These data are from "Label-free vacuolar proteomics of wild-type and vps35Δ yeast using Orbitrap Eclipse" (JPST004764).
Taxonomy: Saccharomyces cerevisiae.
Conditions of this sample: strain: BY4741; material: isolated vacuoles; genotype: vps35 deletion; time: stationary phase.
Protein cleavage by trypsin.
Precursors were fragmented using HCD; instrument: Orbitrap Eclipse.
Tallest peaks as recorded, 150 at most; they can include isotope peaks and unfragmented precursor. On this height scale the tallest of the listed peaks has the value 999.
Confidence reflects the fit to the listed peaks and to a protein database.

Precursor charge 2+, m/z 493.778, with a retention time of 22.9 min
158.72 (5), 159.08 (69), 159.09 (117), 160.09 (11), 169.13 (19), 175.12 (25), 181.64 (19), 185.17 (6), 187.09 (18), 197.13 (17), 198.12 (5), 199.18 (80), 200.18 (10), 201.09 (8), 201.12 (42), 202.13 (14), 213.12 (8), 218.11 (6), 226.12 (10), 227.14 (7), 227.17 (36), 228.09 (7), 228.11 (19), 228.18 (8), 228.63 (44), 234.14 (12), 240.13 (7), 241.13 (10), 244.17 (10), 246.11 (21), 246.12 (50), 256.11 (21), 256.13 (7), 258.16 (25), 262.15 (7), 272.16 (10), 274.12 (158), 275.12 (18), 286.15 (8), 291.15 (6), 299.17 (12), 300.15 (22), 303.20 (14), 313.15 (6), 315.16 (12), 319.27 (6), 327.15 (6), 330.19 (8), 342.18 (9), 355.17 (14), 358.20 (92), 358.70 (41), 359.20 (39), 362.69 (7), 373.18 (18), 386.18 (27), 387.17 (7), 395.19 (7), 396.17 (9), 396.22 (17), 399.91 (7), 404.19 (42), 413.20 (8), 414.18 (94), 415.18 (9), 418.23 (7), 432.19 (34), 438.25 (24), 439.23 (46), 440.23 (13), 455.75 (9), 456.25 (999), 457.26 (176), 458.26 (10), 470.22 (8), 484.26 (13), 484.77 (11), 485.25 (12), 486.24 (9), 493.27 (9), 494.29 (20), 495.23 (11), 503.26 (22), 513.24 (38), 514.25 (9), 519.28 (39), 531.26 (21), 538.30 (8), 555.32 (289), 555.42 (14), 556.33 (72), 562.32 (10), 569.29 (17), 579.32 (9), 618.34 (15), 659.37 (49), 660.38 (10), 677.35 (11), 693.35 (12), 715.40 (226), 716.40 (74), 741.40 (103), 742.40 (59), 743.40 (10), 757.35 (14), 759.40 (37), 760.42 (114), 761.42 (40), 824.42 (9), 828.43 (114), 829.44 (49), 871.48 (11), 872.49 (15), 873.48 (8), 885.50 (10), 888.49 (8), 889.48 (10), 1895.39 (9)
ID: TGLPVTDGVK, 90%
Modifications: none | Elemental formula: C43H75N11O15 | Calculated monoisotopic mass: 985.5444 Da | Share of listed intensity explained: 14% | Bonds covered: 7 of 9 | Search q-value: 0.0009 | From protein: Oxygen-dependent coproporphyrinogen-III oxidase (HEM13, P11353) | Residues: 101-110 | Observed mass: 985.541 Da | Stretches of unproven order: G8-K10
Assigned peaks: b2 = 159.08 | a3 = 244.17 | b3 = 272.16 | y3 = 303.20 | y7^2+ = 358.20 | y7^2+ M+1 = 358.70 | y4 = 418.23 | y5 = 519.28 | y6 = 618.34 | y7 = 715.40 | y7 M+1 = 716.40 | y9 = 885.50
Another precursor seems to contribute: SASWVPPSR [z=2] - y1 = 175.12 | b3 = 246.11 | y2 = 262.15 | y3 = 359.20 | b4 = 432.19 | y4 = 456.25 | b5 = 531.26 | y5 = 555.32 | y6 = 741.40 | y7 = 828.43